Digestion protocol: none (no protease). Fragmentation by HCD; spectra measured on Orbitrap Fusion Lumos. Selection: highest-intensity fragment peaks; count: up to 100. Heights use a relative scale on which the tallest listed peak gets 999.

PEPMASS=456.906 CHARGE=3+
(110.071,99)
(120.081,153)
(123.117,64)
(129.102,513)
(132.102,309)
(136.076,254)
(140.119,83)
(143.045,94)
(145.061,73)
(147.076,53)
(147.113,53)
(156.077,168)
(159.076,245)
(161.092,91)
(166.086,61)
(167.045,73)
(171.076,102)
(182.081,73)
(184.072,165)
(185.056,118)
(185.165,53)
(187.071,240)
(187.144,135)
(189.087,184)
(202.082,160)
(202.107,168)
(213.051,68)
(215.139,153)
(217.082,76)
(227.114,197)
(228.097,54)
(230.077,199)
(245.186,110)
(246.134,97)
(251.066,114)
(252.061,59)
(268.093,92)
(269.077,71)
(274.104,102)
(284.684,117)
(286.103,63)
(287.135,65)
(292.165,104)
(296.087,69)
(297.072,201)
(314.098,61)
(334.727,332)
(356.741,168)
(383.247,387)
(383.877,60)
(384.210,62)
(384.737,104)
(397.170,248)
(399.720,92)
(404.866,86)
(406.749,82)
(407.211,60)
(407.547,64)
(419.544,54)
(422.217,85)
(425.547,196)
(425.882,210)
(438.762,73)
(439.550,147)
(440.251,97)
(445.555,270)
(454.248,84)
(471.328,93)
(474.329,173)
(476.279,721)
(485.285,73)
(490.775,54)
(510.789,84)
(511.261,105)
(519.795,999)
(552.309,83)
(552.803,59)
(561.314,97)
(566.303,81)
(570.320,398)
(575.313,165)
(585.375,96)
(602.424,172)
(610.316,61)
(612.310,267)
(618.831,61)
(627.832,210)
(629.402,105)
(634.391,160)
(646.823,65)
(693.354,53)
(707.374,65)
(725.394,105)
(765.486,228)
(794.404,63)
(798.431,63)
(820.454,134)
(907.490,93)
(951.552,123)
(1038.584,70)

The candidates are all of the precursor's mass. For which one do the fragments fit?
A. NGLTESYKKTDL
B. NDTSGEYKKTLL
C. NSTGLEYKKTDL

Chosen: B (NDTSGEYKKTLL).

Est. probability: 0.99
Peak identities: [(132.102, "y1"), (136.076, "imm(Y)"), (202.082, "a2"), (213.051, "b2-NH3"), (230.077, "b2"), (245.186, "y2"), (274.104, "int. SGE"), (314.098, "b3-NH3"), (383.247, "y6²⁺"), (438.762, "y7-H2O²⁺"), (471.328, "int. KKTL"), (474.329, "y4"), (476.279, "y8²⁺"), (510.789, "y9-H2O²⁺"), (519.795, "y9²⁺"), (561.314, "y10-H2O²⁺"), (570.320, "y10²⁺"), (602.424, "y5"), (618.831, "y11-H2O²⁺"), (627.832, "y11²⁺"), (765.486, "y6"), (951.552, "y8"), (1038.584, "y9")]